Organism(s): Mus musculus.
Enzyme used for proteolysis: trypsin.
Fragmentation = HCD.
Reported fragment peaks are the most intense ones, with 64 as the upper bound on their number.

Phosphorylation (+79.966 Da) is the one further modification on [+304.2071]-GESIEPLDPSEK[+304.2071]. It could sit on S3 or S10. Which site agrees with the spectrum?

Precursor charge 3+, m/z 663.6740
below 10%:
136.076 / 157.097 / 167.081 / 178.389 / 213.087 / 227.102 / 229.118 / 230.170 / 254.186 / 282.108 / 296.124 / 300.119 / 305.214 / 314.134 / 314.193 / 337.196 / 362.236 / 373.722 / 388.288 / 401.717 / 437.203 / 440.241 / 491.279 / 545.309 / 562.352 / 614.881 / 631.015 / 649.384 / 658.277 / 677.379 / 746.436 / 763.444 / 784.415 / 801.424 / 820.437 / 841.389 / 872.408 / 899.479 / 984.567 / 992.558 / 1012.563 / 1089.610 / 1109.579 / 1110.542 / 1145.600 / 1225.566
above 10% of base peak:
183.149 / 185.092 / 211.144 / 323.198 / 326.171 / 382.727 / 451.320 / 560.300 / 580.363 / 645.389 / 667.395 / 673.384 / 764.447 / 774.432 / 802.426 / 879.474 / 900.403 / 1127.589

The site turns out to be S3: [+304.2071]-GES[+79.9663]IEPLDPSEK[+304.2071]. With the modification on S3 there is a fit to y4^2 at 382.727, y4 at 764.447 and b5 at 900.403; with it on S10 there is not.

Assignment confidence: confident
Peak labels: 157.10 is int. PS-CO, 167.08 is int. PS-H2O, 183.15 is int. PL-CO, 185.09 is int. PS, 211.14 is int. PL, 213.09 is int. DP, 227.10 is int. EP, 229.12 is int. LD, 282.11 is int. DPS-H2O, 296.12 is int. PSE-H2O, 300.12 is int. DPS, 305.21 is whole tag, 314.13 is int. PSE, 326.17 is int. PLD, 362.24 is b1, 373.72 is y4-H2O^2, 382.73 is y4^2, 440.24 is y5^2, 451.32 is y1, 491.28 is b2, 545.31 is y7^2, 560.30 is b3-H3PO4, 562.35 is y2-H2O, 580.36 is y2, 631.02 is precursor-H3PO4^3, 649.38 is y3-H2O, 658.28 is b3, 667.40 is y3, 673.38 is b4-H3PO4, 746.44 is y4-H2O, 764.45 is y4, 802.43 is b5-H3PO4, 872.41 is a5, 879.47 is y5, 899.48 is b6-H3PO4, 900.40 is b5, 992.56 is y6, 1012.56 is b7-H3PO4, 1089.61 is y7, 1110.54 is b7, 1127.59 is b8-H3PO4, 1225.57 is b8